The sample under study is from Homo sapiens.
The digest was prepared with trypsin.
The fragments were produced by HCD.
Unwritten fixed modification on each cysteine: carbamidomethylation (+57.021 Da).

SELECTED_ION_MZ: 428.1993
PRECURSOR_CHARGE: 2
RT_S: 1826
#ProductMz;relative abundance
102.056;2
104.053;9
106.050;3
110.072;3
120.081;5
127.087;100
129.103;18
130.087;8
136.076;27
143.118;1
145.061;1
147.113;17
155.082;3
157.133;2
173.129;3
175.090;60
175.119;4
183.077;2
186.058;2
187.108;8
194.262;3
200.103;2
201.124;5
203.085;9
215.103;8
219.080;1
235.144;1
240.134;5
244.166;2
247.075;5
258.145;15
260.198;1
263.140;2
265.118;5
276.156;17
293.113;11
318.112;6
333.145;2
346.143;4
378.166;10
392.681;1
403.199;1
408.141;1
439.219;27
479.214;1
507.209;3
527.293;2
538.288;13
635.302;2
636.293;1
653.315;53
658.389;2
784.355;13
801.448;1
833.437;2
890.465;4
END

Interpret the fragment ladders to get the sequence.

For the precursor at m/z 428.1993 in charge state 2+, the neutral mass is 854.384 Da.

From a start of water plus a proton (19.018), the y ions read from the C-terminal end:
y1 147.113: +128.095 = K
y2 276.156: +129.043 = perhaps E
y3 439.219: +163.063 = Y
y4 538.288: +99.069 = V
y5 653.315: +115.027 = D
y6 784.355: +131.040 = M
Gap from the last y ion to MH+: 71.04 = A

The b ladder begins at 1.007 (a proton) and is read from the N-terminus:
b2 203.085: +202.078 = a gap consistent with A + M, or D + S, or T + T
b3 318.112: +115.027 = D

Together the steps give AMDVY[129.043]K, with each open stretch written as its mass.

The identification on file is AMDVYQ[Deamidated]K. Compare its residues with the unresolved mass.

Gap 129.043 -> Q[Deamidated] (129.043)
The peptide's calculated mass is 854.384 Da.

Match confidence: 99%
Marked peaks:
m/z 175.09: a2
m/z 653.32: y5
m/z 136.08: imm. Y
m/z 439.22: y3
m/z 129.10: y1-H2O
m/z 147.11: y1
m/z 276.16: y2
m/z 258.15: y2-H2O
m/z 538.29: y4
m/z 784.36: y6
m/z 293.11: internal YQ[Deamidated]
m/z 378.17: internal DVY
m/z 203.09: b2
m/z 104.05: imm. M
m/z 215.10: internal DV
m/z 187.11: internal DV-CO
m/z 130.09: y1-NH3
m/z 318.11: b3
m/z 247.08: internal MD
m/z 265.12: internal YQ[Deamidated]-CO
m/z 346.14: internal MDV
m/z 507.21: internal DVYQ[Deamidated]
m/z 635.30: y5-H2O
m/z 263.14: internal VY
m/z 636.29: y5-NH3
m/z 392.68: y6^2
m/z 235.14: internal VY-CO
m/z 219.08: internal MD-CO